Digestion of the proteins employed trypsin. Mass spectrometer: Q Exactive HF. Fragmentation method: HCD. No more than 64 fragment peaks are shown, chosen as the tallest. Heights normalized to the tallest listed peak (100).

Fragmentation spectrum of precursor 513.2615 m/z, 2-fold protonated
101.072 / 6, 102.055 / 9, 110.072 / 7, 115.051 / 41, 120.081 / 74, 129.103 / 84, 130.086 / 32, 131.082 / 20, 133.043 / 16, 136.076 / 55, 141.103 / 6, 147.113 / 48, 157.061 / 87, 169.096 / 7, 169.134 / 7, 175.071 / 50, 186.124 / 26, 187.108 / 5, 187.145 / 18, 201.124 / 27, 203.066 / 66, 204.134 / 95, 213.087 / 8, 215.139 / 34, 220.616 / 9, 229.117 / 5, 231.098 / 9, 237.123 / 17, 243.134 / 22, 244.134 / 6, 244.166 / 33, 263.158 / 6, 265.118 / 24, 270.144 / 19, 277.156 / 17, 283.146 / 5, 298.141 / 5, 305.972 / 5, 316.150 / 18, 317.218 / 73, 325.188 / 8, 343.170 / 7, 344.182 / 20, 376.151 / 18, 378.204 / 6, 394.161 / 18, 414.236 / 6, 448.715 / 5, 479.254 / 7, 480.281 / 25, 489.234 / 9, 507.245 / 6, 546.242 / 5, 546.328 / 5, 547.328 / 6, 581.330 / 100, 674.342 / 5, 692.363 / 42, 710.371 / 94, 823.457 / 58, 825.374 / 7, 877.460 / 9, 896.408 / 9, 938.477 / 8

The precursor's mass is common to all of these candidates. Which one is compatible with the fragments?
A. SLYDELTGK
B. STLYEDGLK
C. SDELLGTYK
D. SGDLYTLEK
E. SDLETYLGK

Which one? E, SDLETYLGK. Per candidate, the matched b and y ions number 4 for A, 3 for B, 5 for C, 2 for D and 11 for E.

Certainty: 0.99
Fragment assignments: 102.055: imm E, 129.103: y(1)-H2O+, 130.086: y(1)-NH3+, 136.076: imm Y, 147.113: y(1)+, 175.071: a(2)+, 186.124: y(2)-H2O+, 187.108: y(2)-NH3+, 201.124: internal-DL-CO, 203.066: b(2)+, 204.134: y(2)+, 213.087: internal-ET-H2O, 215.139: internal-LE-CO, 229.117: internal-DL, 231.098: internal-ET, 237.123: internal-TY-CO, 243.134: internal-LE, 265.118: internal-TY, 277.156: internal-YL, 298.141: b(3)-H2O+, 316.150: b(3)+, 317.218: y(3)+, 344.182: internal-LET, 376.151: internal-ETY-H2O, 378.204: internal-TYL, 394.161: internal-ETY, 480.281: y(4)+, 507.245: internal-LETY, 546.242: b(5)+, 581.330: y(5)+, 692.363: y(6)-H2O+, 710.371: y(6)+, 823.457: y(7)+, 938.477: y(8)+